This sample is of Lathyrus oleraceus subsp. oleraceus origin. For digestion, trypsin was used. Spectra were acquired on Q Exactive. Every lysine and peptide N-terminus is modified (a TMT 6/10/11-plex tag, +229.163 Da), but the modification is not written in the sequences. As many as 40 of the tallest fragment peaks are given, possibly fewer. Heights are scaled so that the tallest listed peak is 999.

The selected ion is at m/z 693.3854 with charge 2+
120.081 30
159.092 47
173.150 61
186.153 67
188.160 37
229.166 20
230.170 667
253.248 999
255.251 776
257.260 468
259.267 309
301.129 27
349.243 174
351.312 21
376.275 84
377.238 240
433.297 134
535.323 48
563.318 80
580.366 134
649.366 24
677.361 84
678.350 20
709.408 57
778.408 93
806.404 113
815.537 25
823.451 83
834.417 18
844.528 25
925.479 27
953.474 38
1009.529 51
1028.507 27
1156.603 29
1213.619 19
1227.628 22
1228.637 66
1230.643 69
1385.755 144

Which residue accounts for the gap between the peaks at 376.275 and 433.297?
The gap is 57.022, which matches glycine (G), residue mass 57.021.

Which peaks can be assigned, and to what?
y1 +K at 376.28, y2 +G at 433.30, y3 +F at 580.37, y4 +E at 709.41, y5 +N at 823.45, y6 +W at 1009.53, b1 +F at 377.24, b2 +W at 563.32, b3 +N at 677.36, b4 +E at 806.40, b5 +F at 953.47, a1 at 349.24, a2 at 535.32, a3 at 649.37, a4 at 778.41, a5 at 925.48, precursor at 1385.76, imm F at 120.08, imm W at 159.09, cleaved tag at 230.17

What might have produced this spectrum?
FWNEFGK
Confidence: near certain, 99%

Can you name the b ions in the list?
b1, b2, b3, b4 and b5.

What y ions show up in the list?
y1, y2, y3, y4, y5 and y6.